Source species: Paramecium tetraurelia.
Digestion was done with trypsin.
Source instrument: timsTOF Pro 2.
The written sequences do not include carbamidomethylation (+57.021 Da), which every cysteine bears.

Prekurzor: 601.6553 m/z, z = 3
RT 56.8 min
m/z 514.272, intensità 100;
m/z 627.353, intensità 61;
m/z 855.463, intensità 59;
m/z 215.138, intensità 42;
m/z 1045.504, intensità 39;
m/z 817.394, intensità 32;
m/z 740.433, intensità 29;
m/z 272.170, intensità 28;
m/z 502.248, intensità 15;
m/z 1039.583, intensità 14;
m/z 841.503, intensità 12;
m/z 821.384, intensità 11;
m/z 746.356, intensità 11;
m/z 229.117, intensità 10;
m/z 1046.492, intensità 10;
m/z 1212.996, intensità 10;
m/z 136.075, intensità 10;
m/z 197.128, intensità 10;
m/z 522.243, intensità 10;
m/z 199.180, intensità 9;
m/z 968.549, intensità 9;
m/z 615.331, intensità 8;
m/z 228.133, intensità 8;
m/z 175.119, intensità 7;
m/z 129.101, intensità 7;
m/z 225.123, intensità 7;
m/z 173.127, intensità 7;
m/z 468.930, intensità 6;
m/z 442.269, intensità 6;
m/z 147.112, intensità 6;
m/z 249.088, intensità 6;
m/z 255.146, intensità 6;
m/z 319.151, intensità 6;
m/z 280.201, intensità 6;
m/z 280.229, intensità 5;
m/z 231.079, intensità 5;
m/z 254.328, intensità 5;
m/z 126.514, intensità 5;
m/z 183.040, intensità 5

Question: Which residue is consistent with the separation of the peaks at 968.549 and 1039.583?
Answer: Gap: 71.034 | Match: alanine (A) | Residue mass: 71.037

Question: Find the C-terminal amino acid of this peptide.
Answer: Arginine, symbol R.

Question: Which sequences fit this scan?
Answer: {"ELNAAHQALDLLNQPR": 0.99}

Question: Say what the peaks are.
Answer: 175.119 is y1, 215.138 is a2, 225.123 is b2-H2O, 228.133 is int LN, 229.117 is int LD, 255.146 is y2-NH3, 272.170 is y2, 514.272 is y4, 627.353 is y5, 740.433 is y6, 746.356 is b7-H2O, 817.394 is b8-H2O, 855.463 is y7, 968.549 is y8, 1039.583 is y9, 1045.504 is b10-H2O, 1046.492 is b10-NH3